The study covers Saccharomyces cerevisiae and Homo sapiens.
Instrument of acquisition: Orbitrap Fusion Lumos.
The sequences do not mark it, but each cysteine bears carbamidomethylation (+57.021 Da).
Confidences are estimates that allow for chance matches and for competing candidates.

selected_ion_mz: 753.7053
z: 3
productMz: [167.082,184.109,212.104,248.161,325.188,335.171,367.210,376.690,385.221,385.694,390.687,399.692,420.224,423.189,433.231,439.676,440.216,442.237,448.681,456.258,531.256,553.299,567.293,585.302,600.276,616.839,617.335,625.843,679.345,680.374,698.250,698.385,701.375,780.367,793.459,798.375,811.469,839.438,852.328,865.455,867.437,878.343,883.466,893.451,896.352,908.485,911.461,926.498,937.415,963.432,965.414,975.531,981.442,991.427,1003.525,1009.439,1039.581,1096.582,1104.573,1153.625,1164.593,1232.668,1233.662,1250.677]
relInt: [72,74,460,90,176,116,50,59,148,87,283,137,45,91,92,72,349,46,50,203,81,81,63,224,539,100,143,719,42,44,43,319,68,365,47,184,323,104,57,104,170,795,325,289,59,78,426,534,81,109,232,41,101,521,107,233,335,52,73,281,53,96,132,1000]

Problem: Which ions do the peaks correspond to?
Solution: 248.161 -> y2 +TK; 385.221 -> y3 +H; 456.258 -> y4 +A; 585.302 -> y5 +E; 698.385 -> y6 +L; 811.469 -> y7 +L; 926.498 -> y8 +D; 1039.581 -> y9 +L; 1153.625 -> y10 +N; 1250.677 -> y11 +P; 625.843 -> y11++; 531.256 -> b5; 698.250 -> b6 +S(ph); 896.352 -> b8 +PT; 448.681 -> b8++; 1009.439 -> b9 +I; 367.210 -> y3-H2O; 184.109 -> y3-H2O++; 567.293 -> y5-H2O; 680.374 -> y6-H2O; 793.459 -> y7-H2O; 908.485 -> y8-H2O; 1232.668 -> y11-H2O; 1233.662 -> y11-NH3; 616.839 -> y11-H2O++; 617.335 -> y11-NH3++; 600.276 -> b6-H3PO4; 798.375 -> b8-H3PO4; 878.343 -> b8-H2O; 399.692 -> b8-H3PO4++; 439.676 -> b8-H2O++; 911.461 -> b9-H3PO4; 991.427 -> b9-H2O; 981.442 -> a9; 212.104 -> int. PN; 325.188 -> int. IPN; 440.216 -> int. PNLD; 553.299 -> int. PNLDL

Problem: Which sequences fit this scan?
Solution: SRESAS(ph)PTIPNLDLLEAHTK
Conf.: 95%